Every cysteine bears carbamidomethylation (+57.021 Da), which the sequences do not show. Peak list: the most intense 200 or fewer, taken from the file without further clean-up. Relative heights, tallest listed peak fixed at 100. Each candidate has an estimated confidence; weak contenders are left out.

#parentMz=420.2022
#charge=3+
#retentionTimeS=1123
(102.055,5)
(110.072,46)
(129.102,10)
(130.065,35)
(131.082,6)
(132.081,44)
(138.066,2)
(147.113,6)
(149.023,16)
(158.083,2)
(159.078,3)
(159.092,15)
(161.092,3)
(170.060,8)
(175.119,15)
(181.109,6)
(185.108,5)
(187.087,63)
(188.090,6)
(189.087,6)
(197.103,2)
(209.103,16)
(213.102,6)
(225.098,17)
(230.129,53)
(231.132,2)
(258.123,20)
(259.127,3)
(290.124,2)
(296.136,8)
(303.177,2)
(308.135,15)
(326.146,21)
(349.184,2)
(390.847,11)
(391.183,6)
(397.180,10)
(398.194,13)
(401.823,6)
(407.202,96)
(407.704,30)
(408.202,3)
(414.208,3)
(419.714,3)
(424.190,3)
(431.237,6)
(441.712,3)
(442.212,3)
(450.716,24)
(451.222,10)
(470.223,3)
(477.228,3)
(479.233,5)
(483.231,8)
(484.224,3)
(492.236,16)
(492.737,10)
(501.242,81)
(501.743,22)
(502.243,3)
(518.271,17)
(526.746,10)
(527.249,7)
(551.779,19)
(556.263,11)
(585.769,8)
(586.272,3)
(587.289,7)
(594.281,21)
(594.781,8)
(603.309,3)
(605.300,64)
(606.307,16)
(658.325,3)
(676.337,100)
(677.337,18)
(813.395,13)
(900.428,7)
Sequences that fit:
1. AWTSHASSQQR [high]
Elemental formula: C52H79N19O18; Calculated monoisotopic mass: 1257.5850 Da; Intensity explained: 74%; Backbone bonds with an ion: 10 of 10; Measured neutral mass: 1257.585 Da; Order not fixed by the main ion series: none
Annotated peaks: y(1) at 175.119, y(2) at 303.177, y(3) at 431.237, y(4) at 518.271, y(5) at 605.300, y(6) at 676.337, y(7) at 813.395, y(7)^2 at 407.202, y(8) at 900.428, y(8)^2 at 450.716, y(9)^2 at 501.242, y(10)^2 at 594.281, b(2) at 258.123, y(3)-NH3 at 414.208, y(5)-H2O at 587.289, y(6)-H2O at 658.325, y(7)-H2O^2 at 398.194, y(8)-H2O^2 at 441.712, y(9)-H2O^2 at 492.236, y(10)-NH3^2 at 585.769, a(2) at 230.129, internal AS-CO at 131.082, internal AS at 159.078, internal TS-CO at 161.092, internal HA-CO at 181.109, internal TS at 189.087, internal SH-CO at 197.103, internal HA at 209.103, internal SH at 225.098, internal SHA at 296.136, internal TSH-H2O at 308.135, internal TSH at 326.146, internal TSHA at 397.180, imm H at 110.072, imm W at 159.092, a(2) 13C at 231.132, b(2) 13C at 259.127, y(7)^2 13C at 407.704, y(7)^2 13C2 at 408.202, y(8)-H2O^2 13C at 442.212, y(8)^2 13C at 451.222, y(9)-H2O^2 13C at 492.737, y(9)^2 13C at 501.743, y(9)^2 13C2 at 502.243, y(10)-NH3^2 13C at 586.272, y(10)^2 13C at 594.781, y(5) 13C at 606.307, y(6) 13C at 677.337

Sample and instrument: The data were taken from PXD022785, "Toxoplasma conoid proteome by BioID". Sample organism: Toxoplasma gondii RH. Sample details: strain: RH Δku80 TATi; material: tachyzoites; treatment: biotin; dose: 150 µM; time: 24 h; medium: ED1 medium in human foreskin fibroblasts; extract: streptavidin pulldown. Protease used: trypsin. Measurements were performed with Q Exactive as the instrument.